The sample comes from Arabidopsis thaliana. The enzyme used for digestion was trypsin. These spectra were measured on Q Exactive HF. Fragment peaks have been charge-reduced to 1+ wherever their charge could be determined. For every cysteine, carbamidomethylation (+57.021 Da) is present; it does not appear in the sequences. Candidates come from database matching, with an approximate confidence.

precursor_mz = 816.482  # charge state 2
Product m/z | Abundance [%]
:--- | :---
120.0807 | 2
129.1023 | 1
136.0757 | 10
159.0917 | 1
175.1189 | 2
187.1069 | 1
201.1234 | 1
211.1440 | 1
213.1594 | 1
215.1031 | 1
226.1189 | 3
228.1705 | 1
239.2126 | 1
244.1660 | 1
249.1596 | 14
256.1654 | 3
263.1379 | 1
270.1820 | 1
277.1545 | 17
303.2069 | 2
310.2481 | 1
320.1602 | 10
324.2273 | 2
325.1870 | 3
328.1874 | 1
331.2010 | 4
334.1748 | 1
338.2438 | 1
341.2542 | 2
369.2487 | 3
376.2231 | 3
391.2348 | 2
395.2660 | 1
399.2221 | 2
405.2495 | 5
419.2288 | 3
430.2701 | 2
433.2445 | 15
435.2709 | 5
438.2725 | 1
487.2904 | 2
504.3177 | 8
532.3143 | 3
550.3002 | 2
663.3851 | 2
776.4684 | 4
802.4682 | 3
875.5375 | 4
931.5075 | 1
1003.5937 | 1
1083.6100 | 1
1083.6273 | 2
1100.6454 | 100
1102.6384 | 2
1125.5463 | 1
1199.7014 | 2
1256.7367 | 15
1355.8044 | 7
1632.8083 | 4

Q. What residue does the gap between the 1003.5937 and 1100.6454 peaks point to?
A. Here the gap is 97.0517, a match for proline (P) with its residue mass of 97.0528.

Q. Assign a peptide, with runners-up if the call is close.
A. YLVGVPQVLLDFIR
Est. probability: 99%

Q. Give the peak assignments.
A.
175.1189 → y1
435.2709 → y3
550.3002 → y4
663.3851 → y5
776.4684 → y6
875.5375 → y7
438.2725 → y7 2+
1003.5937 → y8
1100.6454 → y9
1256.7367 → y11
1355.8044 → y12
277.1545 → b2
376.2231 → b3
433.2445 → b4
532.3143 → b5
1083.6273 → y9-NH3
249.1596 → a2
405.2495 → a4
504.3177 → a5
213.1594 → int. LV
226.1189 → int. PQ
256.1654 → int. VGV
270.1820 → int. LVG
325.1870 → int. VPQ
369.2487 → int. LVGV
120.0807 → imm F
136.0757 → imm Y

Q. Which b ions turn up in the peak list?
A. b2, b3, b4 and b5.

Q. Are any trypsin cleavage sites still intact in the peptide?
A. None were missed.